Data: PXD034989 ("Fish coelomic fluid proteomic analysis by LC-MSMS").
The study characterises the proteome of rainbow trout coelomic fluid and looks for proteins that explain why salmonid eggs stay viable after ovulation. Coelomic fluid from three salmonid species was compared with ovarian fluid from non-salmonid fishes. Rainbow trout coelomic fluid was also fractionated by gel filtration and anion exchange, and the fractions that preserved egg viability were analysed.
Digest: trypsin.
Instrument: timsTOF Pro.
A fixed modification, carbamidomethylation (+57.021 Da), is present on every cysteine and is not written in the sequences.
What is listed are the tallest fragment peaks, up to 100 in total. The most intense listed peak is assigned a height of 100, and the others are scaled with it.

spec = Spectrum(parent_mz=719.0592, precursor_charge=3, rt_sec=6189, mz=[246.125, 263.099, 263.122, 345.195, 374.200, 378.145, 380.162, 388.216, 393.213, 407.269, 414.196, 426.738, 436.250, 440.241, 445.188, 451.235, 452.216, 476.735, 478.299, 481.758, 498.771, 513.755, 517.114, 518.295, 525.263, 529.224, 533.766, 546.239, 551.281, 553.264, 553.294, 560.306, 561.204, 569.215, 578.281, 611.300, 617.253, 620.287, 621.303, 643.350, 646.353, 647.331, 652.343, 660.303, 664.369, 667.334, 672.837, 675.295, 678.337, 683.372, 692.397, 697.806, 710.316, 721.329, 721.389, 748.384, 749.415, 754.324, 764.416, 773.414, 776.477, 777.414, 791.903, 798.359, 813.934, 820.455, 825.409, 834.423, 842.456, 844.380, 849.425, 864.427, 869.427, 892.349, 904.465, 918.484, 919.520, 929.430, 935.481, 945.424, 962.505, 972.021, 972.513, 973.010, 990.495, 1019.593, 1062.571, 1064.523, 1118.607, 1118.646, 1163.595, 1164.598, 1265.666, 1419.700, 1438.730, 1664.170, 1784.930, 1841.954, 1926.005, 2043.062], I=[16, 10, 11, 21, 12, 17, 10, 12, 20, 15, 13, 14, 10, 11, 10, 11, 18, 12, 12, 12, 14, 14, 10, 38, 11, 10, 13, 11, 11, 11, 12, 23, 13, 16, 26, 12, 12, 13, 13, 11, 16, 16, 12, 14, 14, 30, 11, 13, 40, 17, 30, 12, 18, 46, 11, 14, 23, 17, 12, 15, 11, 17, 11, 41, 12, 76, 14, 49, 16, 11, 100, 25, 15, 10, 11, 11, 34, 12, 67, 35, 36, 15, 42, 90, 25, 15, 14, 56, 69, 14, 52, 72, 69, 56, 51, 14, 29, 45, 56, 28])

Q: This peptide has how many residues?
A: 20 residues long.

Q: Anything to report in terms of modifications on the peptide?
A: None.

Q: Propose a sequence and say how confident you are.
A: IVTGTGYVVFGVITTENEKK
How sure: 0.99

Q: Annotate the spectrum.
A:
y7	849.425
y10	1118.607
y11	1265.666
y17	1841.954
y4	518.295
y8	962.505
y16	1784.930
y5	647.331
y15^2	842.456
b8-H2O	773.414
y6	748.384
y8^2	481.758
y14^2	813.934

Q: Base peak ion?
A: The ion at m/z 849.425 is y7, corresponding to the last 7 residues (TTENEKK), charge 1+.

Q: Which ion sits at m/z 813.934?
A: The peak at m/z 813.934 is assigned to y14^2, which represents the last 14 residues (YVVFGVITTENEKK), charge 2+.

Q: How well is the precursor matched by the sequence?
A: Theory gives m/z 719.0597; the error is then -0.7 ppm.

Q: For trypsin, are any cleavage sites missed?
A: 1 altogether: after K19.